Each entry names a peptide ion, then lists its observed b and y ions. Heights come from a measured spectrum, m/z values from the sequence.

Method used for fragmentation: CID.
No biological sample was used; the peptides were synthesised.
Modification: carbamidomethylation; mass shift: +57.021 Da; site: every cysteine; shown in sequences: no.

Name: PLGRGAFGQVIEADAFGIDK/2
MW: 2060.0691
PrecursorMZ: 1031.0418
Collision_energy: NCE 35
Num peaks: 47
375.224 3 y_3+
424.267 4 b_4+
432.245 13 y_4+
481.288 3 b_5+
492.275 2 b_10++
552.325 15 b_6+
579.314 13 y_5+
589.309 2 y_11++
613.338 2 b_12++
648.857 1 b_13++
650.351 60 y_6+
653.338 1 y_12++
681.849 2 y_13++
699.394 12 b_7+
706.370 9 b_14++
741.889 8 b_15++
755.383 1 y_14++
756.415 7 b_8+
765.378 10 y_7+
815.423 5 b_16++
819.412 4 y_16++
836.415 28 y_8+
843.934 6 b_17++
884.474 18 b_9+
897.463 4 y_17++
900.476 13 b_18++
925.973 21 y_18++
965.457 25 y_9+
982.515 7 y_19++
983.542 27 b_10+
1078.542 20 y_10+
1096.626 41 b_11+
1177.610 7 y_11+
1225.669 44 b_12+
1296.706 17 b_13+
1305.668 1 y_12+
1362.690 12 y_13+
1411.733 100 b_14+
1482.770 22 b_15+
1509.758 5 y_14+
1580.796 1 y_15+
1629.838 22 b_16+
1637.817 5 y_16+
1686.860 9 b_17+
1799.944 7 b_18+
1914.971 11 b_19+
1964.024 1 y_19+

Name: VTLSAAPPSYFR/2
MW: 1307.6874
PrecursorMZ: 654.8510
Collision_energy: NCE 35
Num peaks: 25
201.123 1 b_2+
314.207 1 b_3+
322.187 1 y_2+
383.698 2 y_6++
401.239 2 b_4+
419.216 1 y_7++
472.277 6 b_5+
485.251 1 y_3+
498.251 1 y_9++
543.314 29 b_6+
554.793 9 y_10++
572.283 1 y_4+
605.317 1 y_11++
640.366 1 b_7+
669.336 1 y_5+
737.419 1 b_8+
766.388 100 y_6+
824.451 1 b_9+
837.425 32 y_7+
908.462 7 y_8+
987.515 1 b_10+
995.495 7 y_9+
1108.579 2 y_10+
1134.583 1 b_11+
1209.626 1 y_11+

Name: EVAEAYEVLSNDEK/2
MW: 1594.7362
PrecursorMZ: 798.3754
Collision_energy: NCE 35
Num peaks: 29
229.118 1 b_2+
276.155 7 y_2+
300.155 3 b_3+
391.182 6 y_3+
402.709 3 y_7++
429.198 6 b_4+
467.230 1 y_8++
500.235 9 b_5+
505.225 21 y_4+
584.280 2 y_10++
592.257 100 y_5+
648.801 4 y_11++
663.298 19 b_6+
684.320 26 y_12++
705.341 47 y_6+
792.341 1 b_7+
804.410 10 y_7+
891.409 23 b_8+
933.452 24 y_8+
1004.494 57 b_9+
1091.526 16 b_10+
1096.516 36 y_9+
1167.553 19 y_10+
1205.568 5 b_11+
1296.595 5 y_11+
1320.595 4 b_12+
1367.633 9 y_12+
1449.638 5 b_13+
1466.701 1 y_13+

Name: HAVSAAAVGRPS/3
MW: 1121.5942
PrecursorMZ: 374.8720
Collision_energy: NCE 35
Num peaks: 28
106.050 1 y_1+
180.106 1 y_3++
198.106 1 b_4++
203.103 2 y_2+
209.103 1 b_2+
258.150 26 y_5++
269.143 6 b_6++
293.669 17 y_6++
304.661 37 b_7++
308.172 1 b_3+
329.188 2 y_7++
354.195 81 b_8++
359.204 3 y_3+
382.706 3 b_9++
395.204 1 b_4+
408.222 1 y_9++
416.225 100 y_4+
457.756 1 y_10++
460.757 4 b_10++
466.241 5 b_5+
493.275 1 y_11++
509.283 1 b_11++
515.294 19 y_5+
537.278 19 b_6+
586.331 4 y_6+
608.315 44 b_7+
657.368 1 y_7+
707.383 1 b_8+

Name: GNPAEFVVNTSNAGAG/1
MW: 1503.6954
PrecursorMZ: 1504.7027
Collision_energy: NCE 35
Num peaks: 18
476.210 1 y_6+
616.273 2 b_6+
691.301 7 y_8+
715.341 10 b_7+
790.369 15 y_9+
814.409 27 b_8+
889.437 5 y_10+
928.452 9 b_9+
1029.500 25 b_10+
1036.506 7 y_11+
1116.532 13 b_11+
1165.548 2 y_12+
1230.575 14 b_12+
1301.612 100 b_13+
1333.638 38 y_14+
1358.634 19 b_14+
1429.671 84 b_15+
1447.681 1 y_15+

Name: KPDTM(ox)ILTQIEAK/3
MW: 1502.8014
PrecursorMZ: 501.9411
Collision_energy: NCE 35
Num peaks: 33
147.113 1 y_1+
171.095 1 b_3++
174.100 1 y_3++
218.150 18 y_2+
226.155 2 b_2+
294.671 1 y_5++
295.136 4 b_5++
341.182 2 b_3+
345.195 16 y_6++
347.193 8 y_3+
351.678 13 b_6++
401.737 13 y_7++
408.220 68 b_7++
442.230 3 b_4+
458.744 21 b_8++
460.277 15 y_4+
522.773 9 b_9++
579.315 9 b_10++
582.321 1 y_10++
588.335 20 y_5+
589.265 19 b_5+
639.834 1 y_11++
643.837 9 b_11++
679.355 22 b_12++
688.361 7 y_12++
689.383 100 y_6+
702.349 48 b_6+
802.467 11 y_7+
815.433 8 b_7+
915.551 2 y_8+
916.481 1 b_8+
1044.539 1 b_9+
1286.666 1 b_11+

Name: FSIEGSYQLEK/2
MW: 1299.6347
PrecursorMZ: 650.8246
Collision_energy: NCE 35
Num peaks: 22
235.108 8 b_2+
276.155 4 y_2+
348.192 4 b_3+
384.200 1 y_6++
389.239 9 y_3+
477.232 25 y_8++
477.234 25 b_4+
517.298 8 y_4+
533.774 46 y_9++
534.256 46 b_5+
577.290 3 y_10++
621.288 3 b_6+
680.361 12 y_5+
767.393 17 y_6+
784.351 1 b_7+
824.415 100 y_7+
912.410 4 b_8+
953.457 64 y_8+
1025.494 4 b_9+
1066.542 26 y_9+
1153.573 5 y_10+
1154.536 11 b_10+

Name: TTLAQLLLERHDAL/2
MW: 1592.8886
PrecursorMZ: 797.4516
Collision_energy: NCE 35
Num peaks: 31
316.187 2 b_3+
318.166 1 y_3+
387.224 4 b_4+
427.230 2 y_7++
455.225 7 y_4+
515.282 3 b_5+
540.314 3 y_9++
570.343 1 b_10++
604.343 3 y_10++
611.326 32 y_5+
628.366 6 b_6+
638.872 10 b_11++
639.862 14 y_11++
696.386 69 b_12++
696.404 69 y_12++
731.904 100 b_13++
740.369 36 y_6+
741.451 21 b_7+
746.928 4 y_13++
853.453 35 y_7+
854.535 16 b_8+
966.537 39 y_8+
983.577 4 b_9+
1079.621 22 y_9+
1139.678 21 b_10+
1207.679 13 y_10+
1276.737 3 b_11+
1278.716 7 y_11+
1391.764 1 b_12+
1391.801 1 y_12+
1462.801 1 b_13+

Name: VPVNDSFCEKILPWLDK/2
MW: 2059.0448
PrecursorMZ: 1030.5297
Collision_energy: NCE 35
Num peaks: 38
296.197 1 b_3+
375.224 8 y_3+
410.240 2 b_4+
525.267 10 b_5+
561.303 6 y_4+
571.334 1 y_9++
612.299 1 b_6+
645.313 1 b_11++
658.356 100 y_5+
701.855 1 b_12++
724.884 1 y_11++
750.382 1 b_13++
759.367 3 b_7+
768.400 7 y_12++
771.440 32 y_6+
843.421 6 b_14++
882.935 27 y_14++
884.524 18 y_7+
899.963 5 b_15++
919.398 2 b_8+
932.469 12 y_15++
980.995 49 y_16++
1012.619 24 y_8+
1048.440 7 b_9+
1141.662 6 y_9+
1176.535 11 b_10+
1289.620 28 b_11+
1301.692 12 y_10+
1402.703 94 b_12+
1448.761 6 y_11+
1499.756 2 b_13+
1535.793 14 y_12+
1650.820 3 y_13+
1685.836 5 b_14+
1764.863 3 y_14+
1798.920 3 b_15+
1863.931 2 y_15+
1913.947 1 b_16+

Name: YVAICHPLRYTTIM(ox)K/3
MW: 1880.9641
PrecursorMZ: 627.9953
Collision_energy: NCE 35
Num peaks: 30
204.120 1 y_3++
263.139 7 b_2+
294.148 1 y_2+
334.176 4 b_3+
407.232 1 y_3+
447.260 1 b_4+
464.750 1 y_7++
477.747 1 b_8++
508.280 1 y_4+
521.292 1 y_8++
555.797 2 b_9++
569.818 5 y_9++
609.328 6 y_5+
637.329 1 b_10++
638.348 2 y_10++
718.363 15 y_11++
744.350 1 b_6+
772.391 1 y_6+
774.905 13 y_12++
794.919 1 b_13++
810.423 100 y_13++
841.403 1 b_7+
859.958 5 y_14++
868.437 2 b_14++
928.492 1 y_7+
954.487 1 b_8+
1041.576 1 y_8+
1110.588 1 b_9+
1138.629 1 y_9+
1275.688 1 y_10+

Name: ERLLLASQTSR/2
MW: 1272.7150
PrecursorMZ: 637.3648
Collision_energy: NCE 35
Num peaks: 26
262.151 1 y_2+
286.151 6 b_2+
289.648 1 y_5++
313.205 1 b_5++
325.167 1 y_6++
348.724 1 b_6++
363.199 1 y_3+
392.240 1 b_7++
399.235 1 b_3+
438.251 1 y_8++
456.269 1 b_8++
491.257 2 y_4+
506.793 1 b_9++
512.319 3 b_4+
572.844 100 y_10++
578.289 9 y_5+
625.403 5 b_5+
649.326 15 y_6+
696.440 5 b_6+
762.410 15 y_7+
783.472 3 b_7+
875.495 11 y_8+
911.531 5 b_8+
988.579 20 y_9+
1012.579 3 b_9+
1099.611 5 b_10+

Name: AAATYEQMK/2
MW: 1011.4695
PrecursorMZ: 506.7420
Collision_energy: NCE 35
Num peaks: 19
143.081 1 b_2+
147.113 2 y_1+
214.119 17 b_3+
278.153 6 y_2+
315.166 25 b_4+
349.663 1 y_5++
400.186 3 y_6++
406.212 11 y_3+
435.705 84 y_7++
471.223 8 y_8++
478.230 15 b_5+
535.254 41 y_4+
607.272 6 b_6+
698.318 86 y_5+
735.331 6 b_7+
799.365 77 y_6+
866.371 13 b_8+
870.403 100 y_7+
941.440 2 y_8+

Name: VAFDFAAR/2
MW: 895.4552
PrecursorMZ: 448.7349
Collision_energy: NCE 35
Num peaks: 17
171.113 26 b_2+
175.119 1 y_1+
232.634 1 y_4++
246.156 4 y_2+
290.148 1 y_5++
317.193 9 y_3+
318.181 7 b_3+
363.682 25 y_6++
399.201 2 y_7++
433.208 9 b_4+
464.262 16 y_4+
579.289 23 y_5+
580.277 11 b_5+
651.314 2 b_6+
722.351 1 b_7+
726.357 100 y_6+
797.394 10 y_7+

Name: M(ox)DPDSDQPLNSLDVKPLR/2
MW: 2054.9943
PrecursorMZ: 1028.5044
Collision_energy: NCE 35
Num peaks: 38
288.203 2 y_2+
385.256 15 y_3+
475.149 3 b_4+
513.351 16 y_4+
521.306 2 y_9++
562.181 7 b_5+
612.419 39 y_5+
626.375 22 y_11++
677.208 6 b_6+
690.404 10 y_12++
727.446 9 y_6+
747.917 1 y_13++
791.433 21 y_14++
805.267 14 b_7+
836.380 11 b_15++
840.530 11 y_7+
897.473 100 y_16++
902.320 3 b_8+
927.562 22 y_8+
941.449 14 b_17++
954.987 15 y_17++
1015.404 9 b_9+
1041.605 7 y_9+
1129.447 5 b_10+
1154.689 12 y_10+
1216.479 7 b_11+
1251.742 24 y_11+
1329.563 7 b_12+
1379.801 7 y_12+
1444.590 9 b_13+
1494.828 2 y_13+
1543.658 9 b_14+
1581.859 2 y_14+
1671.753 2 b_15+
1696.886 2 y_15+
1793.939 1 y_16+
1881.890 4 b_17+
1908.966 1 y_17+